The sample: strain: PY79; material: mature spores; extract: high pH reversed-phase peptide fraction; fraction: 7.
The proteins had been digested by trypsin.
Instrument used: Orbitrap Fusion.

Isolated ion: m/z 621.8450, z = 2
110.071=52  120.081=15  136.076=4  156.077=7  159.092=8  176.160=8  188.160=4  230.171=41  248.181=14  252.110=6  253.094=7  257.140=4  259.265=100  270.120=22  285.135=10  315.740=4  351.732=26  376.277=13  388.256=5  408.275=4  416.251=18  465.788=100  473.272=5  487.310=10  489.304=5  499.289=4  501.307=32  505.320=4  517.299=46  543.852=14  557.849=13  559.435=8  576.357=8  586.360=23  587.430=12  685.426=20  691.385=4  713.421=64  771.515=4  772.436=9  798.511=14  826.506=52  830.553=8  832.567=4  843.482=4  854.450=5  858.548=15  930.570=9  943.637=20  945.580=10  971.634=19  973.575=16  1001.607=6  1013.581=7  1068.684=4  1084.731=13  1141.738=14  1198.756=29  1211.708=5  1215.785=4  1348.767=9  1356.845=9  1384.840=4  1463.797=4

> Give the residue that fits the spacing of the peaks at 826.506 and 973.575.
The difference is 147.069, which corresponds to phenylalanine (F), residue mass 147.068.

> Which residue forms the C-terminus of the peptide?
Asparagine, written N.

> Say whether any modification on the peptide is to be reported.
Yes, it bears a TMT 6/10/11-plex tag on the N-terminus.

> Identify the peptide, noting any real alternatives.
* [TMT6plex]-WTPVLFHN, probable

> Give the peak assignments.
110.07 is imm(H), 120.08 is imm(F), 159.09 is imm(W), 230.17 is tag ion, 252.11 is y2-H2O, 253.09 is y2-NH3, 270.12 is y2, 388.26 is a1, 416.25 is b1, 489.30 is a2, 499.29 is b2-H2O, 517.30 is b2, 586.36 is a3, 685.43 is a4, 713.42 is b4, 798.51 is a5, 826.51 is b5, 945.58 is a6, 973.58 is b6

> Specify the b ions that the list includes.
b1, b2, b4, b5 and b6.

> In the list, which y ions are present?
y2.

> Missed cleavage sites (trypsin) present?
No missed cleavages.

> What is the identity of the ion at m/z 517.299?
m/z 517.299 is due to b2, that is, the first 2 residues (WT), charge 1+.